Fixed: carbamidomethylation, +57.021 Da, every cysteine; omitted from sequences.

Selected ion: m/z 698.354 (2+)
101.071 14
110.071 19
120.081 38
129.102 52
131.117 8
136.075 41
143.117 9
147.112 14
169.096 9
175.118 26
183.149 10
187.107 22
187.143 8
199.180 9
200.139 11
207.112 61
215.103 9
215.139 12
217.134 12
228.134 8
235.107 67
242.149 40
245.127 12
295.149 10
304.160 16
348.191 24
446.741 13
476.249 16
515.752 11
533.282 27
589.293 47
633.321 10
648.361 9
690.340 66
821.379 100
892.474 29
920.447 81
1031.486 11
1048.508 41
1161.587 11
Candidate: SFLQVMGSLEER
Confidence: 90%
Formula: C60H98N16O20S
Calculated mass: 1394.6864 Da
Matched intensity: 63%
Cleavages seen: 8 of 11
Protein match: Trehalose-6-phosphate synthase (100120006, A0A7M7IZH9)
Position in protein: 483-494
Species: Nasonia vitripennis
Order not shown by the fragments: S1-F2, S8-E10
Annotated peaks: 821.379: y7, 920.447: y8, 235.107: b2, 690.340: y6, 207.112: a2, 1048.508: y9, 242.149: internal-LQ, 120.081: immonium F, 175.118: y1, 348.191: b3, 304.160: y2, 476.249: b4, 101.071: immonium Q, 515.752: y9-H2O^2, 200.139: internal-QV-CO, 1161.587: y10, 1031.486: y9-NH3, 633.321: y5, 228.134: internal-QV

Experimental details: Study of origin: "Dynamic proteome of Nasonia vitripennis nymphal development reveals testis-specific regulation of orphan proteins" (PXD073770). The sample under study is from Nasonia vitripennis. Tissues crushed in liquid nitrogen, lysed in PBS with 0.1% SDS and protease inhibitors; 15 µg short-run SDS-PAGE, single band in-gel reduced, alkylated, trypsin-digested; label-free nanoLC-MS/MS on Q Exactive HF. The proteins were cleaved with trypsin. Measurements were performed with Q Exactive HF as the instrument.